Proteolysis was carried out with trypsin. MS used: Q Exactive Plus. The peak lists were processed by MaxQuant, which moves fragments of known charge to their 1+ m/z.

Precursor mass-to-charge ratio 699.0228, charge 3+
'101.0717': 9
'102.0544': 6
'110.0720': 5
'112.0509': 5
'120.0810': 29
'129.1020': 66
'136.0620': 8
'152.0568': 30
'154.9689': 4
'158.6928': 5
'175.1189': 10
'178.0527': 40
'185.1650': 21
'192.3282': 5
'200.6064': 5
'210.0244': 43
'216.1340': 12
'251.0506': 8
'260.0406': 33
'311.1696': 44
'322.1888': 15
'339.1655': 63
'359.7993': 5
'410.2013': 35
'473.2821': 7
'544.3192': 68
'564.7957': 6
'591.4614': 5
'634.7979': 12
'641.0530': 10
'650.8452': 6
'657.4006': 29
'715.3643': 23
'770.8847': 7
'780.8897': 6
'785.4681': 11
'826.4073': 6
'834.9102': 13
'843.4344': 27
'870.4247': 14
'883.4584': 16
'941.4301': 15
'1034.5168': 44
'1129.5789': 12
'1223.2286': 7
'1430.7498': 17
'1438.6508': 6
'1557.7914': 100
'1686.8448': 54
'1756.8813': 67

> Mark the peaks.
y1+ +R at 175.1189, y4+ +NIA at 473.2821, y5+ +A at 544.3192, y6+ +L at 657.4006, y7+ +Q at 785.4681, y11++ at 650.8452, y12++ +E at 715.3643, y13+ +Q at 1557.7914, y14++ +Q at 843.4344, y15+ +A at 1756.8813, b3+ +[Gln->pyro-Glu]-QNL at 339.1655, b4+ +A at 410.2013, b12+ at 1438.6508, y13-NH3++ at 770.8847, y14-NH3++ at 834.9102, y15-NH3++ at 870.4247, a3+ at 311.1696, Q immonium at 101.0717, E immonium at 102.0544

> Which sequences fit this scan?
[Gln->pyro-Glu]-QNLAQQERTEEQLANIAR
Probability correct: 0.99

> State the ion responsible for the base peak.
m/z 1557.7914: y13+, the last 13 residues (QERTEEQLANIAR), charge 1+.

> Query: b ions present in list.
b3, b4 and b12.

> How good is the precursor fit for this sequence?
m/z (calc) = 699.0224; error = +0.6 ppm.

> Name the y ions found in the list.
y1, y4, y5, y6, y7, y11, y12, y13, y14 and y15.